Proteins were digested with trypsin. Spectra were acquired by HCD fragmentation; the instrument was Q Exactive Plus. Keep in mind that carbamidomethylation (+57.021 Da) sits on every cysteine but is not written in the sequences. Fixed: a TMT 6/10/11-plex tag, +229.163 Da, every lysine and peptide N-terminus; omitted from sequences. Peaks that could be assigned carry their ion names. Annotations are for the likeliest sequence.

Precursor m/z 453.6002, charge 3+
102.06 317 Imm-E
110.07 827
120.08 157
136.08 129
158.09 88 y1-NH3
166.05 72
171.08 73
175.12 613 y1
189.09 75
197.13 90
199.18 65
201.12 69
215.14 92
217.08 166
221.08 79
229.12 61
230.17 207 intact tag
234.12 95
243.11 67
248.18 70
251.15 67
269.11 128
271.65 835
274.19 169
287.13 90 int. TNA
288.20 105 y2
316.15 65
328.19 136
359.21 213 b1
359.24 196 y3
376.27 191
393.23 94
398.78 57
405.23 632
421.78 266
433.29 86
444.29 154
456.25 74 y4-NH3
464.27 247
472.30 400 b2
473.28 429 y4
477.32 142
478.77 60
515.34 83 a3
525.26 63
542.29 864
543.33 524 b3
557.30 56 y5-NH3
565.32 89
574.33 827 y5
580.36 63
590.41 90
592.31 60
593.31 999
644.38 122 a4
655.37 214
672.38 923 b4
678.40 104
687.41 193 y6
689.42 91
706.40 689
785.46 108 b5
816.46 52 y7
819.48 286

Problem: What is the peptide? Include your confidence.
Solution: ELAEITNAIR (prob. 0.99)
Probable second peptide in the scan: YAELLHMVR (3+), giving y2 274.19, y3 405.23, b2 464.27, y4 542.29, b3 593.31, y5 655.37, b4 706.40, b5 819.48